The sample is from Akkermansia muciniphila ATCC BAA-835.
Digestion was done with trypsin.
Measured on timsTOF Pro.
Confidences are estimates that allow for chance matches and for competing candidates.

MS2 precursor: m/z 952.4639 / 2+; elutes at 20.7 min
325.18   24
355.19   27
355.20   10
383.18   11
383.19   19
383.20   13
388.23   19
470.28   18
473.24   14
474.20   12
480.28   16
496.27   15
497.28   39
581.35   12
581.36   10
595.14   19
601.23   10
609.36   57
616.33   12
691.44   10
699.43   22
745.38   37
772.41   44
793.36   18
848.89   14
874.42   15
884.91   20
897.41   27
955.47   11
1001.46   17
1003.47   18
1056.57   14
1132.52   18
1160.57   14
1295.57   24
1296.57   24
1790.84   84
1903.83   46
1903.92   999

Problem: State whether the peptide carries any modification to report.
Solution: Nope.

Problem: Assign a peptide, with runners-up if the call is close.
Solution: LPGDLIYEEEELDAAAR
Confidence: high

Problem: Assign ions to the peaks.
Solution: 1903.92 = parent; 1790.84 = y16; 609.36 = b6; 772.41 = b7; 745.38 = y7; 1296.57 = y11 13C; 1295.57 = y11; 383.19 = b4; 388.23 = y4; 1003.47 = y9; 1132.52 = y10; 496.27 = b5; 874.42 = y8; 355.20 = a4; 581.36 = a6